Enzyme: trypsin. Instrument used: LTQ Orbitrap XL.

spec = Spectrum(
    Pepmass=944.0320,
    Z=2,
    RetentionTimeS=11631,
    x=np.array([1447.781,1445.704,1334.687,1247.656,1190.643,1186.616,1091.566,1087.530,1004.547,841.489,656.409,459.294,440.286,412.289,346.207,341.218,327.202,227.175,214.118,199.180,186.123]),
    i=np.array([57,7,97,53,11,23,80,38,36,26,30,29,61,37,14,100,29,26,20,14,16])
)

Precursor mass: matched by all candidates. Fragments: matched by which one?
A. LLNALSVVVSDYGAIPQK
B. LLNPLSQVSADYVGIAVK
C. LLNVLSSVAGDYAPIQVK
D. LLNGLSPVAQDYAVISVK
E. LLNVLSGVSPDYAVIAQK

E
The b and y ion matches total 2 for A, 2 for B, 6 for C, 2 for D and 11 for E.

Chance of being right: 99%
Fragment assignments:
m/z 346.207: y(3)
m/z 459.294: y(4)
m/z 1004.547: y(9)
m/z 1091.566: y(10)
m/z 1190.643: y(11)
m/z 1247.656: y(12)
m/z 1334.687: y(13)
m/z 1447.781: y(14)
m/z 227.175: b(2)
m/z 341.218: b(3)
m/z 440.286: b(4)
m/z 199.180: a(2)
m/z 412.289: a(4)
m/z 186.123: internal-NV-CO
m/z 214.118: internal-NV
m/z 327.202: internal-LNV